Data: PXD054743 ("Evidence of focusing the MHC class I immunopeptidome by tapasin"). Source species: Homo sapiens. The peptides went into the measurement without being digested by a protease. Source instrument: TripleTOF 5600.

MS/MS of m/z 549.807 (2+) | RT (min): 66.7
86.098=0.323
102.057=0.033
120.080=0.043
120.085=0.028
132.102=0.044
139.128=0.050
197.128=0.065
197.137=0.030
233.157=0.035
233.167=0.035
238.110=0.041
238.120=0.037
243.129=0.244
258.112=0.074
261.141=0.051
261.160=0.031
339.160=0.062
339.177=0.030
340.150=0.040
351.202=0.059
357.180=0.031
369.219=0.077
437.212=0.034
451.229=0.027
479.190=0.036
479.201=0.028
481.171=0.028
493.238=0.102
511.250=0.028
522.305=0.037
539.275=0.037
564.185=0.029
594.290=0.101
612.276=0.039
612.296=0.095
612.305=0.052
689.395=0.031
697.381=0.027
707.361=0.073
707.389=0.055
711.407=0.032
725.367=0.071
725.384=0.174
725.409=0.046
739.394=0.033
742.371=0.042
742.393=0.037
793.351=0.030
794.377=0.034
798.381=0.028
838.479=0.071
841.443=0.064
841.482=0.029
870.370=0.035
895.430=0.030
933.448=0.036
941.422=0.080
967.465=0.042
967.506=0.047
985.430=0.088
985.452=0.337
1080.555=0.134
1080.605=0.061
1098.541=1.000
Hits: {"QEVPASLLEL": 0.99}
Elemental formula: C49H83N11O17 | Share of listed intensity explained: 24%
Matched peaks: 86.10 = imm(L/I) | 725.38 = b7 | 594.29 = b6-H2O | 612.30 = b6 | 258.11 = b2 | 707.36 = b7-H2O | 838.48 = b8 | 339.16 = b3-H2O | 261.14 = y2 | 967.51 = b9 | 132.10 = y1 | 340.15 = b3-NH3 | 357.18 = b3